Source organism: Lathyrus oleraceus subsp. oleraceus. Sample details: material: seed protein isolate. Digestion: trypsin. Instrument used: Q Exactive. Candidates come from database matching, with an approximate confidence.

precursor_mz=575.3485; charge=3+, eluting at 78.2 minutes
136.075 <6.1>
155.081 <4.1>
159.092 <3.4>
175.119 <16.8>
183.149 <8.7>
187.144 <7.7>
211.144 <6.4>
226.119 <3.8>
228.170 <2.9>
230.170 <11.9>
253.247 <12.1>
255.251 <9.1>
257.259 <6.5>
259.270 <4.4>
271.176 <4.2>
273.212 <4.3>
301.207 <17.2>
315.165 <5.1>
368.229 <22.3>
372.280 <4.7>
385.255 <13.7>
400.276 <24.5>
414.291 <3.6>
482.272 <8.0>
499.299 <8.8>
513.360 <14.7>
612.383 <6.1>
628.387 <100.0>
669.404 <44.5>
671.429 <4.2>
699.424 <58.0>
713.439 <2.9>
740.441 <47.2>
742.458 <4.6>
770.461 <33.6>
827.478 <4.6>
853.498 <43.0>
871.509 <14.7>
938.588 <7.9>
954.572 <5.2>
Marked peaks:
| m/z | ion |
|---|---|
| 175.119 | y1 +R |
| 385.255 | y3 +PL |
| 499.299 | y4 +N |
| 612.383 | y5 +L |
| 669.404 | y6 +G |
| 740.441 | y7 +A |
| 954.572 | y9 +TI |
| 301.207 | b1 +[TMT6plex]-A |
| 400.276 | b2 +V |
| 513.360 | b3 +L |
| 628.387 | b4 +D |
| 699.424 | b5 +A |
| 770.461 | b6 +A |
| 871.509 | b7 +T |
| 271.176 | y2-NH3 |
| 368.229 | y3-NH3 |
| 482.272 | y4-NH3 |
| 853.498 | b7-H2O |
| 273.212 | a1 |
| 372.280 | a2 |
| 671.429 | a5 |
| 183.149 | int PL-CO |
| 211.144 | int PL |
| 230.170 | tag ion |
Top candidate: [TMT6plex]-AVLDAATIAGLNPLR
Confidence: firm
Mods: a TMT 6/10/11-plex tag on the N-terminus
Molecular formula: C74[13C]4H135N20[15N]O22
Calculated monoisotopic mass: 1723.0195 Da
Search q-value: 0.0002
Order taken from the database: P13-L14